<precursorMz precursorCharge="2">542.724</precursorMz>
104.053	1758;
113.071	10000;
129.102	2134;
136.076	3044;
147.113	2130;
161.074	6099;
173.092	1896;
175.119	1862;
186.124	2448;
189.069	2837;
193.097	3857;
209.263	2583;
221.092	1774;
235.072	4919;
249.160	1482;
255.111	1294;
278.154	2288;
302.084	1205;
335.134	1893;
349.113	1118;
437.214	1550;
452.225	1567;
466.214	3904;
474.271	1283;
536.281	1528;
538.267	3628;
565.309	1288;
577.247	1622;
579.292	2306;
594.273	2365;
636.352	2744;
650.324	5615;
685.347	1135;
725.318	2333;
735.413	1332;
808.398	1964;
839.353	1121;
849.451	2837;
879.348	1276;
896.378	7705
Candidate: GMGNMQGMMK
Estimated confidence: near certain, 99%
Formula: C41H73N13O13S4
Calculated monoisotopic mass: 1083.4334 Da
Backbone bonds with an ion: 7 of 9
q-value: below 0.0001
Stretches of unproven order: G1-M2, G7-M8
Peak annotations: 104.053 [imm. M], 129.102 [y1-H2O], 147.113 [y1], 161.074 [a2], 189.069 [b2], 278.154 [y2], 466.214 [y4], 577.247 [y5-NH3], 594.273 [y5], 725.318 [y6], 839.353 [y7], 879.348 [y8-NH3], 896.378 [y8]

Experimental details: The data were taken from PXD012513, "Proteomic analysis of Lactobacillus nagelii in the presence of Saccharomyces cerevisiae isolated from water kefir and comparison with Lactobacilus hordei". Enzyme: trypsin. For these measurements the instrument was Q Exactive HF and fragmentation was done by HCD.